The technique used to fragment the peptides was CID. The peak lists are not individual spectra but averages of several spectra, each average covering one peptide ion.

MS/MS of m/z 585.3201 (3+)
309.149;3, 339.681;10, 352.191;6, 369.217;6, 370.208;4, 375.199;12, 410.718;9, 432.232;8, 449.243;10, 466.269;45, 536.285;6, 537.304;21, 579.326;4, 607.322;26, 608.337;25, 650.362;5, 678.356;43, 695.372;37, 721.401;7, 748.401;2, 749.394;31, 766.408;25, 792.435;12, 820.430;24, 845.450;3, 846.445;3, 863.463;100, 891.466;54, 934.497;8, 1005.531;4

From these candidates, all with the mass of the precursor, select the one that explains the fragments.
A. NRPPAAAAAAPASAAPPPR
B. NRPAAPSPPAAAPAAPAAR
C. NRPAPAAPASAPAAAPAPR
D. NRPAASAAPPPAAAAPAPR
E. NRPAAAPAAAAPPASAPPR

Chosen: A (NRPPAAAAAAPASAAPPPR).

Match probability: 0.99
Ion assignments: 369.217 is y3+ | 466.269 is y4+ | 537.304 is y5+ | 608.337 is y6+ | 695.372 is y7+ | 766.408 is y8+ | 863.463 is y9+ | 432.232 is y9++ | 934.497 is y10+ | 1005.531 is y11+ | 536.285 is b5+ | 607.322 is b6+ | 678.356 is b7+ | 339.681 is b7++ | 749.394 is b8+ | 375.199 is b8++ | 820.430 is b9+ | 410.718 is b9++ | 891.466 is b10+ | 352.191 is y3-NH3+ | 449.243 is y4-NH3+ | 748.401 is y8-H2O+ | 845.450 is y9-H2O+ | 579.326 is a6+ | 650.362 is a7+ | 721.401 is a8+ | 792.435 is a9+ | 846.445 is y9-H2O+ 13C